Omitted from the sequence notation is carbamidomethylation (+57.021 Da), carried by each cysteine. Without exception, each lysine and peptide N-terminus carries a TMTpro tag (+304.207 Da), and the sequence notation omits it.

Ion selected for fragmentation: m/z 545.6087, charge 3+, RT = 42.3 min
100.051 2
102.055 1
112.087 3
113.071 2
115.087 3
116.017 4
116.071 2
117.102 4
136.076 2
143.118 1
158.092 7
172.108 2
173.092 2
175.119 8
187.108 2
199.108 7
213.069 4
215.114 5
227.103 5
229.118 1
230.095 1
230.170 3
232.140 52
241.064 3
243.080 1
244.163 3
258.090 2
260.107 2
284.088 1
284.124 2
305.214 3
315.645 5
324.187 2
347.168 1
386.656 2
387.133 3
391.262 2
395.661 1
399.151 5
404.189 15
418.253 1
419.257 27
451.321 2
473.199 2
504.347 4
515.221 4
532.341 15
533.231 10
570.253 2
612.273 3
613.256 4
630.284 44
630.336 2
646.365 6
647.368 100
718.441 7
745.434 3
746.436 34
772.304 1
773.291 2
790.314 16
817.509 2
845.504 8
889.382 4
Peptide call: NIDVVCPEGDGR [99%]
Monoisotopic mass: 1633.8055 Da; Mass error: -0.7 ppm; Share of listed intensity explained: 88%; Backbone bonds with an ion: 11 of 11; Source protein: Protease 1 (P15636); Protein positions: 212-223; Protein's organism: Achromobacter lyticus; Neutral mass: 1633.804 Da; Order taken from the database: none
Explained peaks: E immonium (102.055) | R-NH3 immonium (112.087) | y1-NH3 (158.092) | y1 (175.119) | internal PE-CO (199.108) | y2-NH3 (215.114) | internal PE (227.103) | internal ID (229.118) | internal CP-CO (230.095) | y2 (232.140) | internal CP (258.090) | internal VC (260.107) | internal PEG (284.124) | intact tag (305.214) | y6++ (315.645) | y3 (347.168) | y7-H2O++ (386.656) | internal CPE (387.133) | a1 (391.262) | y7++ (395.661) | internal PEGD (399.151) | y4 (404.189) | b1 (419.257) | a2 (504.347) | y5-H2O (515.221) | b2 (532.341) | y5 (533.231) | y6-H2O (612.273) | y6-NH3 (613.256) | y6 (630.284) | b3-NH3 (630.336) | b3 (647.368) | a4 (718.441) | b4 (746.436) | y7-H2O (772.304) | y7-NH3 (773.291) | y7 (790.314) | a5 (817.509) | b5 (845.504) | y8 (889.382)

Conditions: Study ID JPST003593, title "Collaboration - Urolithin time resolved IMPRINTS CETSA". The sample was sourced from Homo sapiens. Time-resolved IMPRINTS-CETSA was used to profile changes in protein thermal stability and abundance in HEK293 cells treated with urolithin. Cells from three biological replicates treated with DMSO or urolithin for 30 min, 2 h, 6 h and 12 h were heated and multiplexed with TMT16 labels, and each multiplex was fractionated before LC-MS. Experimental condition: strain: HEK293; material: cells; fraction: 2. Enzyme: trypsin. Tandem mass spectra were obtained on Q Exactive by means of HCD fragmentation.